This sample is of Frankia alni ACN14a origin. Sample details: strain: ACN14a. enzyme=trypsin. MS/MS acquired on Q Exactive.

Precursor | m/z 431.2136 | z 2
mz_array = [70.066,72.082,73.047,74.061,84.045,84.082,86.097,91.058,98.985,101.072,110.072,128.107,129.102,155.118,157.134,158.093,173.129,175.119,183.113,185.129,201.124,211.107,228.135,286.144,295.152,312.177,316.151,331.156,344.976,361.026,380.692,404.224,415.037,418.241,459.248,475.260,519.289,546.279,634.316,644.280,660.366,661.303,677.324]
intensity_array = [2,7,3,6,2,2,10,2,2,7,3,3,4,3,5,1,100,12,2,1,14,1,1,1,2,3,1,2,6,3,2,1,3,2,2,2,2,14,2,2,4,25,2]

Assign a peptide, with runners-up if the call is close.
TVDSFHR - 0.99

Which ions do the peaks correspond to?
72.082 (imm V), 74.061 (a(1)), 110.072 (imm H), 158.093 (y(1)-NH3), 173.129 (a(2)), 175.119 (y(1)), 183.113 (b(2)-H2O), 201.124 (b(2)), 295.152 (y(2)-NH3), 312.177 (y(2)), 316.151 (b(3)), 331.156 (y(5)(2+)), 380.692 (y(6)(2+)), 459.248 (y(3)), 546.279 (y(4)), 644.280 (y(5)-NH3), 661.303 (y(5))

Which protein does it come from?
succinate dehydrogenase (sdhA, Q0RE27), residues 505 to 511.